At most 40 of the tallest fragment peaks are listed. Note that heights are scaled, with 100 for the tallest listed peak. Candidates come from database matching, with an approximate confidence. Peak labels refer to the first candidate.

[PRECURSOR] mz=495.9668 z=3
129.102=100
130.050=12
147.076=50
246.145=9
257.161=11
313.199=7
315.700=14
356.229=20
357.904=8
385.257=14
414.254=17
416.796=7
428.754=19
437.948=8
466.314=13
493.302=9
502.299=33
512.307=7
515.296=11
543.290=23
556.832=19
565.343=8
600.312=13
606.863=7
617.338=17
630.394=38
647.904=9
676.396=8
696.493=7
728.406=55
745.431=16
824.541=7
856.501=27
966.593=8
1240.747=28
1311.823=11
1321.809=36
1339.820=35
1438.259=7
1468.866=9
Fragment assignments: 129.10 (a2), 130.05 (y1-NH3), 147.08 (y1), 246.15 (y2), 257.16 (int KGA), 313.20 (b3), 315.70 (y6(2+)), 356.23 (y3-H2O), 385.26 (int KKGA), 428.75 (b8(2+)), 502.30 (y5), 512.31 (b10-H2O(2+)), 515.30 (a5), 543.29 (b5), 556.83 (b11(2+)), 600.31 (b6), 630.39 (y6), 728.41 (b7), 856.50 (b8), 966.59 (b9-H2O), 1240.75 (b12), 1311.82 (a13), 1321.81 (b13-H2O), 1339.82 (b13)
Peptide call: GVRTEGKKKGAKVQ [0.99]
Precursor error: -0.1 ppm | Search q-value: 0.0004 | Source protein: protein-synthesizing GTPase (eif-2gamma, Q95XR0) | Taxon: Caenorhabditis elegans | Precursor neutral mass: 1484.879 Da | Termini: one end was not made by the enzyme

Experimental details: Origin (species): Caenorhabditis elegans. Recorded for this sample: strain: syp-4::ha(ie29); gfp::cosa-1(meIs8); genotype: HA-tagged SYP-4, GFP-tagged COSA-1; material: meiotic nuclei from germline; time: young adult (48 hours after L1); medium: peptone-enriched nematode growth medium with E. coli OP50; treatment: bait: anti-HA antibody (SYP-4::HA); extract: anti-HA immunoprecipitation, in-gel digestion. Proteins were proteolysed with chymotrypsin.